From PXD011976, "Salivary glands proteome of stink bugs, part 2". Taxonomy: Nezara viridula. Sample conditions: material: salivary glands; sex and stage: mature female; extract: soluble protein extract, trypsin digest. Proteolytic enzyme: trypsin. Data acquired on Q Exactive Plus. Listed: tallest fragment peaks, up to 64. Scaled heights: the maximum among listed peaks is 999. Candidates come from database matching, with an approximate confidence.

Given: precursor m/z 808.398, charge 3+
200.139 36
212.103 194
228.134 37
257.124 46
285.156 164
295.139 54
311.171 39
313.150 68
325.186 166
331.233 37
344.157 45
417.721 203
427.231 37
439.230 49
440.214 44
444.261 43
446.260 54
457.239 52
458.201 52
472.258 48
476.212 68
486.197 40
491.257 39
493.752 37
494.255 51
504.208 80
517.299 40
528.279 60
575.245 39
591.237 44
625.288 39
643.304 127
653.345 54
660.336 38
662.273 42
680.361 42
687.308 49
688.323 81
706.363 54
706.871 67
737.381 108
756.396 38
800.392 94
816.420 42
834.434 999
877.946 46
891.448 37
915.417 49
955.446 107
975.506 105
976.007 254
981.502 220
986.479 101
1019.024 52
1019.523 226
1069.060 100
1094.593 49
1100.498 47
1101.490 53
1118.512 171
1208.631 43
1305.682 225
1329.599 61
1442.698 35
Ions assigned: [(331.23, "y3 +ALK"), (446.26, "y4 +D"), (517.30, "y5 +A"), (680.36, "y6 +Y"), (737.38, "y7 +G"), (834.43, "y8 +P"), (417.72, "y8++"), (981.50, "y9 +F"), (491.26, "y9++"), (1094.59, "y10 +L"), (1208.63, "y11 +N"), (1305.68, "y12 +P"), (653.35, "y12++"), (257.12, "b3 +AGQ"), (344.16, "b4 +S"), (457.24, "b5 +L"), (528.28, "b6 +A"), (643.30, "b7 +D"), (955.45, "b10 +PSQ"), (1118.51, "b11 +Y"), (1329.60, "b13 +PN"), (1442.70, "b14 +L"), (816.42, "y8-H2O"), (439.23, "b5-H2O"), (440.21, "b5-NH3"), (625.29, "b7-H2O"), (1100.50, "b11-H2O"), (1101.49, "b11-NH3"), (200.14, "internal NL-CO"), (212.10, "internal PN"), (228.13, "internal NL"), (295.14, "internal PSQ-H2O"), (313.15, "internal PSQ"), (325.19, "internal PNL"), (472.26, "internal PNLF"), (476.21, "internal PSQY"), (504.21, "internal PGYAD"), (575.25, "internal PGYADA"), (687.31, "internal PSQYPN")]
Top hit: AGQSLADPSQYPNLFPGYADALK
Reliability: near certain, 99%
Theoretical neutral mass: 2422.1805 Da
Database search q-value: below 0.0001
Source protein: Coatomer subunit beta' (NEZAVI_LOCUS5957, A0A9P0ML86)
Protein positions: 775-797
Protein's organism: Nezara viridula
Observed mass: 2422.172 Da
Order not fixed by the main ion series: A1-Q3, P8-Q10, A21-K23